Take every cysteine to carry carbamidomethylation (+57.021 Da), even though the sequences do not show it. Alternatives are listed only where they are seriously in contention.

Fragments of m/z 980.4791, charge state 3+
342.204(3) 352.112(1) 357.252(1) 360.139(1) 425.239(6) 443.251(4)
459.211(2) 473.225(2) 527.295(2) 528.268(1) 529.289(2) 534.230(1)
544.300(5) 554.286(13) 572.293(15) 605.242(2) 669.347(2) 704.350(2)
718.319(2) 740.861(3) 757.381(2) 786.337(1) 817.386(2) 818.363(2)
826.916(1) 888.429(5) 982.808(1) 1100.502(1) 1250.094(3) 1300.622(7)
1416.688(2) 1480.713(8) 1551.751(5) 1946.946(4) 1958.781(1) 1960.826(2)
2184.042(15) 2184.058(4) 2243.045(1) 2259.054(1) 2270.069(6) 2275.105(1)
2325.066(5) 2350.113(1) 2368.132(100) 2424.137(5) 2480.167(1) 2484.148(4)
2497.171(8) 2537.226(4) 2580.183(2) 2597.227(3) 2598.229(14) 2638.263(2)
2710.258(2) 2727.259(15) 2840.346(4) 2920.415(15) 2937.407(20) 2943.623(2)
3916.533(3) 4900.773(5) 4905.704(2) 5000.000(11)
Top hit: VIETEPSPYCIVAPDTVIHCEGDPIK, high
Mods: only the fixed ones
Calculated monoisotopic mass: 2938.4092 Da
Error: +2.1 ppm
Matched intensity: 63%
Bond coverage: 11 of 25
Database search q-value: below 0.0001
Stretches of unproven order: P8-V12, P14-H19, C20-D23, P24-K26
Fragment matches: 342.204 b3 | 357.252 y3 | 360.139 internal-ETE | 425.239 b4-H2O | 443.251 b4 | 473.225 internal-IETE | 544.300 a5 | 554.286 b5-H2O | 572.293 b5 | 605.242 internal-PSPYC | 669.347 b6 | 718.319 internal-PSPYCI | 740.861 y13 2+ | 818.363 y7 | 1480.713 y13 | 1551.751 y14 | 2184.042 y19 | 2350.113 y21-H2O | 2368.132 y21 | 2480.167 y22-NH3 | 2497.171 y22 | 2598.229 y23 | 2710.258 y24-NH3 | 2727.259 y24 | 2840.346 y25

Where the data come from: The sample is from Adineta vaga. The protease used was trypsin. MS used: timsTOF Pro.